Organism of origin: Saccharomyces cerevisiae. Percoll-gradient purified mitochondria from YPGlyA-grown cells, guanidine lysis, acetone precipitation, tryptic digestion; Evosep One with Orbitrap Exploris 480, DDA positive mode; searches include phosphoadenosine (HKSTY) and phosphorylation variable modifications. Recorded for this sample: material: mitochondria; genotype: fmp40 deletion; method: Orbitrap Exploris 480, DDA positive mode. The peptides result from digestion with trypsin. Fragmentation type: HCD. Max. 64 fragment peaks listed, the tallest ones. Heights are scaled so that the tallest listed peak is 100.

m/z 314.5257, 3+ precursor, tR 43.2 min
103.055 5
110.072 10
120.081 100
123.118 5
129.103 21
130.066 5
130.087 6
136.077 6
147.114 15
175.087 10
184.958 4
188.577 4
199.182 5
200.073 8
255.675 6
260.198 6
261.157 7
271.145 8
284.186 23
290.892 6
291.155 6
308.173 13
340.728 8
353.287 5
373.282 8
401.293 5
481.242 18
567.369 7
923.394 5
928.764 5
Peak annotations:
ion	m/z
Imm-H	110.072
Imm-F	120.081
y1-H2O+	129.103
y1-NH3+	130.087
y1+	147.114
y4++	255.675
y2+	260.198
y5++	284.186
internal LGH	308.173
y6++	340.728
y3+	373.282
y5+	567.369
Proposed peptide: NFLGHLIK
How sure: 99%
Next best: -
Mods: none; Molecular formula: C45H72N12O10; Calculated monoisotopic mass: 940.5494 Da; Precursor mass error: +6.2 ppm; Explained intensity: 66%; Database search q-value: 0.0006; Protein match: ATPase expression protein 1, mitochondrial (AEP1, P32493); Precursor neutral mass: 940.555 Da; Residues the ladder does not order: N1-F2